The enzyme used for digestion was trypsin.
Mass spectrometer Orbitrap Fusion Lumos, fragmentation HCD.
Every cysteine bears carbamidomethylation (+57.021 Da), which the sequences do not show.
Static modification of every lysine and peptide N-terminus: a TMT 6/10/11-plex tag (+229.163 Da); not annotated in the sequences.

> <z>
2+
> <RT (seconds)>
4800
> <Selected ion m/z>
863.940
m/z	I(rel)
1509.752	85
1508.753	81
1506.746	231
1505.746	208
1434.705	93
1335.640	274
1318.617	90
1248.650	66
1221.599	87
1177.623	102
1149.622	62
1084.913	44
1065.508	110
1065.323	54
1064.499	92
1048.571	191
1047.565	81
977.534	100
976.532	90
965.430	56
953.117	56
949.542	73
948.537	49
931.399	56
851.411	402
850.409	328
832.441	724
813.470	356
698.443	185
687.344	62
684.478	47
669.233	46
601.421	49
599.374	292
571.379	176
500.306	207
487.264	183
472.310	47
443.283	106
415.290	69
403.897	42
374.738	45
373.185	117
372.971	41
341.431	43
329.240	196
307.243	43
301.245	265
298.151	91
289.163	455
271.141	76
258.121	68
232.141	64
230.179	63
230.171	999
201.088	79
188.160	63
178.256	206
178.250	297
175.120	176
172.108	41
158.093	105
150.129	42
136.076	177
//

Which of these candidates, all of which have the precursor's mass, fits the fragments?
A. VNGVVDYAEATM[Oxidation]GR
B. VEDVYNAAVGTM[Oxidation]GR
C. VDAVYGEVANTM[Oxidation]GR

A, i.e. VNGVVDYAEATM[Oxidation]GR.

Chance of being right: 99%
Ions assigned: 175.120 [y1] | 232.141 [y2] | 329.240 [b1] | 443.283 [b2] | 500.306 [b3] | 599.374 [b4] | 698.443 [b5] | 813.470 [b6] | 976.532 [b7] | 1047.565 [b8] | 158.093 [y1-17] | 487.264 [y5-64] | 687.344 [y7-64] | 850.409 [y8-64] | 965.430 [y9-64] | 1064.499 [y10-64] | 301.245 [a1] | 415.290 [a2] | 472.310 [a3] | 571.379 [a4] | 948.537 [a7] | 271.141 [int. NGV] | 136.076 [imm(Y)] | 230.171 [cleaved tag] | 977.534 [b7 isotope] | 1065.508 [y10-64 isotope]